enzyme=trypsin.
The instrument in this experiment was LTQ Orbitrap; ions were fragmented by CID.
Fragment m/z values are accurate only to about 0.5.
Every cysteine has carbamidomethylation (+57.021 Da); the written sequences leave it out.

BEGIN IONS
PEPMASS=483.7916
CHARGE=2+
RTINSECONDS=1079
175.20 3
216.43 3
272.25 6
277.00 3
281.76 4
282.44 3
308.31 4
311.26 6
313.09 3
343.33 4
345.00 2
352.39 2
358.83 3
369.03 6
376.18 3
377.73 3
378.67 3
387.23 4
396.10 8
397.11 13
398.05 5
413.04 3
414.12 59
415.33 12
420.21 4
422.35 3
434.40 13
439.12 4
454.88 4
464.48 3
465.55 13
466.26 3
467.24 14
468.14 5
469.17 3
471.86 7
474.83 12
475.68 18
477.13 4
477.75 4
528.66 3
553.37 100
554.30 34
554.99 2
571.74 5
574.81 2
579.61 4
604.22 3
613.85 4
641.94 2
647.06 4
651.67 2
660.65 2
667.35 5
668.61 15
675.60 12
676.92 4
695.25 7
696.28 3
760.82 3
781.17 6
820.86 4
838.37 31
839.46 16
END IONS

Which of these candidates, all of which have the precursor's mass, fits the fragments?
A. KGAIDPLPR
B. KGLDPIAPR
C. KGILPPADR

Answer B: KGLDPIAPR. The number of matched b and y ions is 7 for A, 13 for B and 7 for C.

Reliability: near certain
Interpreted peaks:
553.37  y5
838.37  y8
414.12  b4
695.25  b7
396.10  b4-H2O
397.11  b4-NH3
474.83  prec-H2O²⁺
475.68  prec-NH3²⁺
398.05  b4-NH3 M+1
554.30  y5 M+1
696.28  b7 M+1
839.46  y8 M+1